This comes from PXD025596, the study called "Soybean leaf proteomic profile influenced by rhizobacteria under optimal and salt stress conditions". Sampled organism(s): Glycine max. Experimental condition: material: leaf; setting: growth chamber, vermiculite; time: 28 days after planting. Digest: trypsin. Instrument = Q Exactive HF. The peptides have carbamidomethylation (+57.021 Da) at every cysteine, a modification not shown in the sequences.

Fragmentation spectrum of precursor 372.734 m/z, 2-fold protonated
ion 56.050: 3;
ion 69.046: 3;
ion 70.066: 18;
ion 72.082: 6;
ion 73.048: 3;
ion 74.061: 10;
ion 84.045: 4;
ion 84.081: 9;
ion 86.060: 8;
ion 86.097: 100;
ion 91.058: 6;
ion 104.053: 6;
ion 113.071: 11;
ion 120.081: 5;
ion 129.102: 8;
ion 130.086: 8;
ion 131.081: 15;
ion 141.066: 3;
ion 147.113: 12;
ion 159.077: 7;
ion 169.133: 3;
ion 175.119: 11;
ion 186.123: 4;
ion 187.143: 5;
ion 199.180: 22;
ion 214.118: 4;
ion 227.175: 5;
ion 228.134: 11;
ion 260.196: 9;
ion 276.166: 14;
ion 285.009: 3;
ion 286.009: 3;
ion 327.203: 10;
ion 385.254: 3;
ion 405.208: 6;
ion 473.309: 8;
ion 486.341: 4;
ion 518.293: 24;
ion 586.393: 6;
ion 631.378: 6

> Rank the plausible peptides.
GTLNVLK [probable]

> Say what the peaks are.
72.082: V immonium, 74.061: T immonium, 84.081: K-NH3 immonium, 86.097: L/I immonium, 129.102: y1-H2O+, 130.086: y1-NH3+, 131.081: a2+, 141.066: b2-H2O+, 147.113: y1+, 159.077: b2+, 186.123: NV-CO internal, 214.118: NV internal, 228.134: LN internal, 260.196: y2+, 327.203: LNV internal, 473.309: y4+, 586.393: y5+